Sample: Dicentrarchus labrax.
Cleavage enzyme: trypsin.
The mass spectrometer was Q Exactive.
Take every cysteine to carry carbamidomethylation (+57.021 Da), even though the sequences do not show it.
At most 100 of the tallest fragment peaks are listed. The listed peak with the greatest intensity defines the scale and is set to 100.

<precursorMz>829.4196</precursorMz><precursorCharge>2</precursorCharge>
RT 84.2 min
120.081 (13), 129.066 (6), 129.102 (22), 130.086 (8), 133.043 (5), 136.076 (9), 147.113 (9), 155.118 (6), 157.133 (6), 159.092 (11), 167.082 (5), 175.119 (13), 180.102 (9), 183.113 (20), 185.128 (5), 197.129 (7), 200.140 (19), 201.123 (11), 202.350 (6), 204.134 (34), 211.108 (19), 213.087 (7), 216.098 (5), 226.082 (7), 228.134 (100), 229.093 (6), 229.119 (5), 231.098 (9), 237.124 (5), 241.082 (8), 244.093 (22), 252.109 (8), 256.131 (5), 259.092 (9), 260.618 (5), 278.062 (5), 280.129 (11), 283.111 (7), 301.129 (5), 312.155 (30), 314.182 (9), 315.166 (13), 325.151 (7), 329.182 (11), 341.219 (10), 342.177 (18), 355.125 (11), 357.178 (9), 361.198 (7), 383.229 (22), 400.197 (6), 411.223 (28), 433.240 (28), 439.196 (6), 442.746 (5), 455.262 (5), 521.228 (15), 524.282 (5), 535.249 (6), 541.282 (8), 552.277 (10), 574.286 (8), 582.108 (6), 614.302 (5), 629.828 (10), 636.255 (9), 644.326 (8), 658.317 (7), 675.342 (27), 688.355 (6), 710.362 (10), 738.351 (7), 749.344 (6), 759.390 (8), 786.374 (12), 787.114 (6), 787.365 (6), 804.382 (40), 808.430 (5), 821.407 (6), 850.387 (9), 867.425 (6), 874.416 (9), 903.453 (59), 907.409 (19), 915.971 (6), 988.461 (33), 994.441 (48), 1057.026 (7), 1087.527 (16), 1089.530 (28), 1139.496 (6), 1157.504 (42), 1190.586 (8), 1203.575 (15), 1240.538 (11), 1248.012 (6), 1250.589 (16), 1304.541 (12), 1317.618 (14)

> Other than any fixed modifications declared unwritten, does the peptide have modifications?
No, none.

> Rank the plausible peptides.
LNINNWVENQTQGK (prob. 0.99)

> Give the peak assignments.
* 147.113 = y1+
* 204.134 = y2+
* 433.240 = y4+
* 675.342 = y6+
* 804.382 = y7+
* 903.453 = y8+
* 1089.530 = y9+
* 1203.575 = y10+
* 1317.618 = y11+
* 228.134 = b2+
* 341.219 = b3+
* 455.262 = b4+
* 129.102 = y1-H2O+
* 130.086 = y1-NH3+
* 314.182 = y3-H2O+
* 315.166 = y3-NH3+
* 658.317 = y6-NH3+
* 786.374 = y7-H2O+
* 787.365 = y7-NH3+
* 211.108 = b2-NH3+
* 552.277 = b5-NH3+
* 738.351 = b6-NH3+
* 200.140 = a2+
* 342.177 = internal-NIN
* 400.197 = internal-NWV
* 159.092 = W immonium

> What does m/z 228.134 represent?
m/z 228.134 corresponds to b2+, i.e. the first 2 residues (LN), charge 1+.

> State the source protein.
Serpin B6 (LOC127369140, A0A8C4HKL4), residues 180 to 193 (shared; other genes: 1).